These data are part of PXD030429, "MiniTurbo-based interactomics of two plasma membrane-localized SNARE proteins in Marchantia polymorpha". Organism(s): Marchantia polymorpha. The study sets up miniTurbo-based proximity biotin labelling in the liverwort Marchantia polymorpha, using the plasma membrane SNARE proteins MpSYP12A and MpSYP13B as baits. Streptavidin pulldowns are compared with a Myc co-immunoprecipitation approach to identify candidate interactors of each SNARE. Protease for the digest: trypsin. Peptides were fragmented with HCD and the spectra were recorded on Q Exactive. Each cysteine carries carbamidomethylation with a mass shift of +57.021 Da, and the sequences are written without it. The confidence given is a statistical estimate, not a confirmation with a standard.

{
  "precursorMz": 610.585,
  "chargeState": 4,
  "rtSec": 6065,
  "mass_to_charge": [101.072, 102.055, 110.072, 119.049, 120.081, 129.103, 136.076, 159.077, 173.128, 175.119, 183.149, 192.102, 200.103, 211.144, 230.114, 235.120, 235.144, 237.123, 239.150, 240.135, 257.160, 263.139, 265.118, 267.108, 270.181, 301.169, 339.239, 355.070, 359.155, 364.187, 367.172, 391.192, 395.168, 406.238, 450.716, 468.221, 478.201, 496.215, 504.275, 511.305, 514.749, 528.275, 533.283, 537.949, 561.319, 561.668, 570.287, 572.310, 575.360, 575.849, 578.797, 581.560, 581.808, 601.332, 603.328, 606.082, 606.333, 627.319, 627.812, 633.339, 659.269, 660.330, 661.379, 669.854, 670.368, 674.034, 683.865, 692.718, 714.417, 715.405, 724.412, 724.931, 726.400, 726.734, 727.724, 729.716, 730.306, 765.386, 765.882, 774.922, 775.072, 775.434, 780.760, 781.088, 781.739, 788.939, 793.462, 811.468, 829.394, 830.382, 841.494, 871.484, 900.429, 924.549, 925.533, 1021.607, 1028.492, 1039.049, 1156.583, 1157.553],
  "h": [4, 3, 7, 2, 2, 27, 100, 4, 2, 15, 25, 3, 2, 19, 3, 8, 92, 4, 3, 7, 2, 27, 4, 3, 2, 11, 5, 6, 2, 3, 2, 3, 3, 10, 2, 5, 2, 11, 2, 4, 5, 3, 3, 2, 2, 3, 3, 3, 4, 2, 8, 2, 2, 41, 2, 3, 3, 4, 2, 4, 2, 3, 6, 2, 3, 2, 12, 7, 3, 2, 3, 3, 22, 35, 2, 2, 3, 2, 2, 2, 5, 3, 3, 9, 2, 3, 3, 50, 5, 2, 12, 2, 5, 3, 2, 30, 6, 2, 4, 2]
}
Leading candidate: VYTGAEHPHVAQKPLPLPITDR (very high, 99%)
Chemical formula: C111H175N31O31
Cleavages seen: 13 of 21
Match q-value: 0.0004
Order not shown by the fragments: G4-H7, P8-Q12, T20-D21
Ions assigned: {"imm(Q)": 101.07, "imm(E)": 102.06, "imm(H)": 110.07, "imm(Y)": 136.08, "internal-TG": 159.08, "y1": 175.12, "internal-PL-CO": 183.15, "internal-AQ": 200.10, "internal-PL": 211.14, "internal-TGA": 230.11, "internal-HP": 235.12, "a2": 235.14, "internal-YT-CO": 237.12, "internal-QK": 257.16, "b2": 263.14, "internal-YT": 265.12, "internal-EH": 267.11, "y5++": 301.17, "internal-KPL": 339.24, "internal-TGAE": 359.16, "b3": 364.19, "y3": 391.19, "internal-GAEH": 395.17, "y7++": 406.24, "y4": 504.28, "y9++": 511.31, "internal-PHVAQ": 533.28, "y10++": 575.36, "y5": 601.33, "p-H2O++++": 606.08, "p-NH3++++": 606.33, "internal-PHVAQK": 661.38, "y19+++": 692.72, "y6": 714.42, "y20+++": 726.40, "y20+++ 13C": 726.73, "y21+++": 780.76, "y21+++ 13C": 781.09, "y7-H2O": 793.46, "y7": 811.47, "y15++": 841.49, "y8": 924.55, "y9": 1021.61}